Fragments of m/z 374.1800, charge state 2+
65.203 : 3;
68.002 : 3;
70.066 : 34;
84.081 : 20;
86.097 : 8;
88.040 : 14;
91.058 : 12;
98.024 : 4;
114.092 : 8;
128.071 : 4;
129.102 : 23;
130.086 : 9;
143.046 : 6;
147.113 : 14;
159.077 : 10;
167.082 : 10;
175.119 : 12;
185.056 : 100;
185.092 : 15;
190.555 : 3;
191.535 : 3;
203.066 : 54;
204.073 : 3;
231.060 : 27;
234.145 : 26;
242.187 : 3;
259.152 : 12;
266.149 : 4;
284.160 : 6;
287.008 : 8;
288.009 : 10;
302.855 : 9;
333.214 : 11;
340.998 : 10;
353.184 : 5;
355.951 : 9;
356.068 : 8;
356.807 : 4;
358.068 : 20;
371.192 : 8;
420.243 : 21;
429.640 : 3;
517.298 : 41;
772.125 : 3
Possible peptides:
  DDPSVSK | secure
Elemental formula: C30H50N8O14
Calculated monoisotopic mass: 746.3446 Da
Bond coverage: 5 of 6
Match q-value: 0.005
Protein match: Immunoglobulin G-binding protein A (spa, P38507)
Stretches of unproven order: none
Assignments: 70.07 Imm-P, 84.08 Imm-K-NH3, 88.04 a1, 129.10 y1-H2O, 130.09 y1-NH3, 147.11 y1, 167.08 int(PS-H2O), 185.09 int(PS), 203.07 a2, 231.06 b2, 234.15 y2, 259.15 y5^2, 266.15 int(PSV-H2O), 284.16 int(PSV), 333.21 y3, 371.19 int(PSVS), 420.24 y4, 517.30 y5

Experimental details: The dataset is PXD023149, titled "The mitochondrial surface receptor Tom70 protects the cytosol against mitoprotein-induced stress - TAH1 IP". Sample: Saccharomyces cerevisiae. Experimental condition: material: cell lysate; extract: GFP-Trap immunoprecipitate. Digestion: trypsin. The data come from Q Exactive HF. These are deconvoluted peaks, so an ion of higher charge, the precursor included, can appear at its 1+ m/z.